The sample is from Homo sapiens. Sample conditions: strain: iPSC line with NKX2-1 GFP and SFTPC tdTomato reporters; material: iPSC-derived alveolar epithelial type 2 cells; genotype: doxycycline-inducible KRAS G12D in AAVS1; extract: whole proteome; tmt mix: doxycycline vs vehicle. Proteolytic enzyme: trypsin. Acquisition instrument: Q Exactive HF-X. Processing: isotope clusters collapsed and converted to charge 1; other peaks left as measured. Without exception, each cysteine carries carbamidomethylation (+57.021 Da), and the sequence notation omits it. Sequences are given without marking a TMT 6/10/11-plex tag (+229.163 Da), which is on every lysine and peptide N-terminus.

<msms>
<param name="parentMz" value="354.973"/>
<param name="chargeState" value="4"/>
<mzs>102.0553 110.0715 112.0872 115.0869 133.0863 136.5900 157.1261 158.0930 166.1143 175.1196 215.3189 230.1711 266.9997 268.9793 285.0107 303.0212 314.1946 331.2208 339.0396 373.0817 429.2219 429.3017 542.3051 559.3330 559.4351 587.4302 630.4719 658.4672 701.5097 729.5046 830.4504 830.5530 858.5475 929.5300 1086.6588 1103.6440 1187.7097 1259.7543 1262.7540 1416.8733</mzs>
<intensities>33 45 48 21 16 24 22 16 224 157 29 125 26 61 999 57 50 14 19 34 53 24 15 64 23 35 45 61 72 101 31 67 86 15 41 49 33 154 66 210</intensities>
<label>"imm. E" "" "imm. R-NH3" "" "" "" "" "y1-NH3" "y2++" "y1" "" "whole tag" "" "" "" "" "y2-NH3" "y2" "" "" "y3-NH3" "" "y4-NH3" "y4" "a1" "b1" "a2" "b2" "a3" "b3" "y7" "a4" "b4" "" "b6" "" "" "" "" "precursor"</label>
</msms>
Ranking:
* KAAELDRR	99%
Explained intensity: 48%; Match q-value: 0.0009; Order taken from the database: L5-D6